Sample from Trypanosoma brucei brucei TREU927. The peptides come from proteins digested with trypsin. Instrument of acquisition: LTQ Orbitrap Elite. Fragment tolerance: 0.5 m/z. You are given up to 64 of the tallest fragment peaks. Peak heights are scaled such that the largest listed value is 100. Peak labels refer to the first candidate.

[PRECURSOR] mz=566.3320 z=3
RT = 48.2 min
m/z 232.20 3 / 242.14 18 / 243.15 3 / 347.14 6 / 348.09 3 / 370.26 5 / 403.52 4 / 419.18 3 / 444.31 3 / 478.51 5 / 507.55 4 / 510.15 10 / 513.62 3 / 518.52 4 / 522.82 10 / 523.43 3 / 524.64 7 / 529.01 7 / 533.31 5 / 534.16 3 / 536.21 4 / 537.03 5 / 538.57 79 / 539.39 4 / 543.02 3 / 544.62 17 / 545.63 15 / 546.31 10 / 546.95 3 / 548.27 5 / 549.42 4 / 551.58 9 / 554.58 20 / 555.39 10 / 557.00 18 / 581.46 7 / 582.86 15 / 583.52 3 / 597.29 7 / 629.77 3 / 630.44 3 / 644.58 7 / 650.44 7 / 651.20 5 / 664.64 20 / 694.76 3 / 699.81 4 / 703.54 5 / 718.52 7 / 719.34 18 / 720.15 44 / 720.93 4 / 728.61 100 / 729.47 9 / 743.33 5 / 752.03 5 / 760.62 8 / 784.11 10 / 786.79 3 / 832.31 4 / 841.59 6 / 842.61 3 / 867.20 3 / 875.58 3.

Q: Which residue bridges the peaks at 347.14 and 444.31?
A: Delta = 97.17; match: proline (P) (residue mass 97.05).

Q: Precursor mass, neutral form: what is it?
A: 1695.974 Da, i.e. (m/z − 1.00728) × 3.

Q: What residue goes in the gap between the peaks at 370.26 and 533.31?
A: The match is tyrosine (Y): gap 163.05, residue mass 163.06.

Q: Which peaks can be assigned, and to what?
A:
347.14 → y(3)
444.31 → y(4)
581.46 → y(5)
841.59 → y(7)
582.86 → y(10)++
664.64 → y(11)++
728.61 → y(12)++
242.14 → b(2)
370.26 → b(3)
533.31 → b(4)
630.44 → b(5)
743.33 → b(6)
842.61 → y(7) isotope

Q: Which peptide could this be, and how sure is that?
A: LQQYPLIFLHPTVK
ID confidence: very strong, 99%
Competing matches: none found

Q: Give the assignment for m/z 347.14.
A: The m/z 347.14 peak is y(3), meaning the last 3 residues (TVK), charge 1+.

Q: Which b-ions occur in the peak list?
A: b2, b3, b4, b5 and b6.